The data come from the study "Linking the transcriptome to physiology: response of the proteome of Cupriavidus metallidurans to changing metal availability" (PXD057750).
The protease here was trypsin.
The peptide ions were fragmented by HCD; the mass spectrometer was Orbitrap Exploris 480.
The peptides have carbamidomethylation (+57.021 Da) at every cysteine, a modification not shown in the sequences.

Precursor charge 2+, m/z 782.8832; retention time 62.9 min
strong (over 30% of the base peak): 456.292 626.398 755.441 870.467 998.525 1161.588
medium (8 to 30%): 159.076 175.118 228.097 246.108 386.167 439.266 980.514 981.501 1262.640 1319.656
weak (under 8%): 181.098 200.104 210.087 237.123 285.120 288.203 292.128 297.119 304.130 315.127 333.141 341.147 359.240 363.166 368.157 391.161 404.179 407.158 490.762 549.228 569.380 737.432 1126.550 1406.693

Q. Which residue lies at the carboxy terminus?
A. R, that is, arginine.

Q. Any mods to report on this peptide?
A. Negative.

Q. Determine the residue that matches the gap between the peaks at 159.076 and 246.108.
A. Observed 87.032, residue mass 87.032, matched to serine (S).

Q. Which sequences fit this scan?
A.
1. ASSGTYQDEGIPALR: 0.99

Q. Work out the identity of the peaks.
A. 159.08 is b2 | 175.12 is y1 | 228.10 is b3-H2O | 246.11 is b3 | 285.12 is b4-H2O | 288.20 is y2 | 292.13 is int YQ | 333.14 is int SSGT | 359.24 is y3 | 386.17 is b5-H2O | 404.18 is b5 | 407.16 is int YQD | 439.27 is y4-NH3 | 456.29 is y4 | 490.76 is y9-H2O^2 | 549.23 is b6-H2O | 569.38 is y5 | 626.40 is y6 | 737.43 is y7-H2O | 755.44 is y7 | 870.47 is y8 | 980.51 is y9-H2O | 981.50 is y9-NH3 | 998.53 is y9 | 1161.59 is y10 | 1262.64 is y11 | 1319.66 is y12 | 1406.69 is y13

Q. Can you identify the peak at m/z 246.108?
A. The ion observed at m/z 246.108 is b3. It represents the first 3 residues (ASS), charge 1+.

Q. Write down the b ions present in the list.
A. b2, b3 and b5.

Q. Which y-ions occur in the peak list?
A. y1, y2, y3, y4, y5, y6, y7, y8, y9, y10, y11, y12 and y13.

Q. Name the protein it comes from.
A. Molybdopterin adenylyltransferase (mogA, Q1LK77), residues 30 to 44.